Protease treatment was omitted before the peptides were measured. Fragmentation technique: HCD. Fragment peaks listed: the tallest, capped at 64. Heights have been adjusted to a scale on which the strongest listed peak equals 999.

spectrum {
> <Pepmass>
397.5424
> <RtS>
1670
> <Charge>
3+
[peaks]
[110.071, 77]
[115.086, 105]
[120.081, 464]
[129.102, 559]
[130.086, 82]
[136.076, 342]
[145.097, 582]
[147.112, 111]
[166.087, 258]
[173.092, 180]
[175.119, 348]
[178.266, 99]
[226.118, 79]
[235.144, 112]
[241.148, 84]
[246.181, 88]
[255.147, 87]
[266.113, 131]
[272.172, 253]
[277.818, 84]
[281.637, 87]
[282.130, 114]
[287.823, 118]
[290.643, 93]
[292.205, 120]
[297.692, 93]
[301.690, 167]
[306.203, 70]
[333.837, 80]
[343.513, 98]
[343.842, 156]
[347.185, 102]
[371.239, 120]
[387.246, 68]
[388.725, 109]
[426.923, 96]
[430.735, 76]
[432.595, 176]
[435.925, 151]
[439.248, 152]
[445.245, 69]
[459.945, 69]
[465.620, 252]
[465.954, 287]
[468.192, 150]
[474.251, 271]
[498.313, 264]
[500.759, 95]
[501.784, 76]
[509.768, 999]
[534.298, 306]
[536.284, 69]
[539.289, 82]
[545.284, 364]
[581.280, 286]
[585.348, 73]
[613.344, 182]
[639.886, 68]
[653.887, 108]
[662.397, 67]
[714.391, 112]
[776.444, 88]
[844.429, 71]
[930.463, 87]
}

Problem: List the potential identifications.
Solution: TAASEEARSLR
Chance of being right: 99%

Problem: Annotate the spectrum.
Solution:
175.119 y1
301.690 y5^2
430.735 y7^2
474.251 y8^2
509.768 y9^2
545.284 y10^2
173.092 b2
585.348 y5-NH3
714.391 y6-NH3
930.463 y8-NH3
500.759 y9-H2O^2
536.284 y10-H2O^2
226.118 b3-H2O
145.097 a2